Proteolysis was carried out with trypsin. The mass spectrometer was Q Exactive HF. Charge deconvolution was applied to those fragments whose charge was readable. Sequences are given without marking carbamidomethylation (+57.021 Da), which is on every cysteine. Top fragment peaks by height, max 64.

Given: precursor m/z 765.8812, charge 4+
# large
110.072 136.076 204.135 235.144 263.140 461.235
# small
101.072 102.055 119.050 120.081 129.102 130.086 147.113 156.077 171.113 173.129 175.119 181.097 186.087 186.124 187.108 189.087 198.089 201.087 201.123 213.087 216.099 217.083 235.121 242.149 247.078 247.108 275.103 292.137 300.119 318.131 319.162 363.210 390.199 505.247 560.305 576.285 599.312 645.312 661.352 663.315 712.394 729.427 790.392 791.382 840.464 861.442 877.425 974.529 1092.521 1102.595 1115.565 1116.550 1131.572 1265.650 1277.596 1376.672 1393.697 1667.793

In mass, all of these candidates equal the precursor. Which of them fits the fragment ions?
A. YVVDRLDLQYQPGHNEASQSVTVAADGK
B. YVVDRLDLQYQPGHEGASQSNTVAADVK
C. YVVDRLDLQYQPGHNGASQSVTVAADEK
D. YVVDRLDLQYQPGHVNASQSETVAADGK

Option: D; peptide: YVVDRLDLQYQPGHVNASQSETVAADGK.

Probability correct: 0.99
Fragment assignments: 136.076 (Imm-Y), 235.144 (a2), 461.235 (y5), 204.135 (y2), 263.140 (b2), 110.072 (Imm-H), 101.072 (Imm-Q), 390.199 (y4), 661.352 (y7), 319.162 (y3), 861.442 (b7), 129.102 (y1-H2O), 877.425 (y9), 560.305 (y6), 1102.595 (b9), 1393.697 (b11), 974.529 (b8), 147.113 (y1), 102.055 (Imm-E), 1277.596 (y13), 1667.793 (y17), 173.129 (internal-TV-CO), 576.285 (internal-PGHVNA), 130.086 (y1-NH3), 186.124 (y2-H2O), 201.123 (internal-TV), 216.099 (internal-SQ), 790.392 (y8), 1265.650 (b10), 217.083 (internal-SE), 1376.672 (y14), 300.119 (internal-SET-H2O), 186.087 (internal-NA), 187.108 (y2-NH3), 171.113 (internal-VA), 505.247 (y15(3+)), 189.087 (internal-SE-CO), 1092.521 (y11), 198.089 (internal-SQ-H2O), 318.131 (internal-SET), 242.149 (internal-LQ)